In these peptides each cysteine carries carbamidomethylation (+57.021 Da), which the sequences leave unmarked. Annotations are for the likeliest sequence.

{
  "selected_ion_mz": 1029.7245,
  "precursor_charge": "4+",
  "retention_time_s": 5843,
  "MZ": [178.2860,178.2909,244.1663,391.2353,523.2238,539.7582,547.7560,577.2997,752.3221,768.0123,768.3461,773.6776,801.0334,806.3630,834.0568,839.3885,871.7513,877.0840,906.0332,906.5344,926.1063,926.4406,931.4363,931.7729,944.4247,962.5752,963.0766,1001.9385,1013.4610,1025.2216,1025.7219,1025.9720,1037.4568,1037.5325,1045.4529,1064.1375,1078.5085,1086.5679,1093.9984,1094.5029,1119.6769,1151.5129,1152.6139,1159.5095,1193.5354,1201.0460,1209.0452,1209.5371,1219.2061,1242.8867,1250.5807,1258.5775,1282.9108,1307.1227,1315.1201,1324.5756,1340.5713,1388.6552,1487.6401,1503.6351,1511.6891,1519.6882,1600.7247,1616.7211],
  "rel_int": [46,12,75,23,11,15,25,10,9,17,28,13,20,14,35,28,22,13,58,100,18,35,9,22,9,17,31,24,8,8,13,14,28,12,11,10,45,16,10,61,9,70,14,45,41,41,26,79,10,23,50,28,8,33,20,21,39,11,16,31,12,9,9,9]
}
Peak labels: [(244.1663, "y(2)"), (391.2353, "y(3)"), (523.2238, "int MLYD"), (547.7560, "y(9)(2+)"), (577.2997, "y(5)"), (752.3221, "y(12)(2+)"), (768.0123, "b(20)(3+)"), (768.3461, "b(20)(3+) iso1"), (801.0334, "b(21)(3+)"), (834.0568, "b(22)(3+)"), (871.7513, "b(23)(3+)"), (926.1063, "b(24)(3+)"), (926.4406, "b(24)(3+) iso1"), (944.4247, "b(16)(2+)"), (1001.9385, "b(17)(2+)"), (1025.2216, "precursor-H2O(4+)"), (1037.4568, "b(18)(2+)"), (1093.9984, "b(19)(2+)"), (1094.5029, "y(9)"), (1151.5129, "b(20)(2+)"), (1201.0460, "b(21)(2+)"), (1209.5371, "y(10)"), (1250.5807, "b(22)(2+)"), (1307.1227, "b(23)(2+)"), (1340.5713, "y(11)"), (1388.6552, "b(24)(2+)"), (1503.6351, "y(12)"), (1511.6891, "b(26)(2+)"), (1616.7211, "y(13)")]
Top hit: TYLN[-17.0265]GDHVTHPDFMLYDALDVVLYMDPM[+15.9949]CLDAFPK
Probability correct: 25%
Other contenders: TYLN[-17.0265]GDHVTHPDFMLYDALDVVLYM[+15.9949]DPMCLDAFPK 5%; other 70%

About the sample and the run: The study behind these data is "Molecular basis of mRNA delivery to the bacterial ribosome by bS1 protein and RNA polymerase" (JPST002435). The sample is from Escherichia coli. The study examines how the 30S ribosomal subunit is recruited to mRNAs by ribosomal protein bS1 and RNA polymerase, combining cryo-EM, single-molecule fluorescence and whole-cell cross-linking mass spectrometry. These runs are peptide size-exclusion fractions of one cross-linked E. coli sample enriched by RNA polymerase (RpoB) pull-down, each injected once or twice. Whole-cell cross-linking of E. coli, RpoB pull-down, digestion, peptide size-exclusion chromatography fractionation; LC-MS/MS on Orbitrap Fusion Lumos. Conditions of this sample: fraction: peptide SEC fraction 5. The digesting enzyme was trypsin. Instrument: Orbitrap Fusion Lumos (fragmentation by HCD).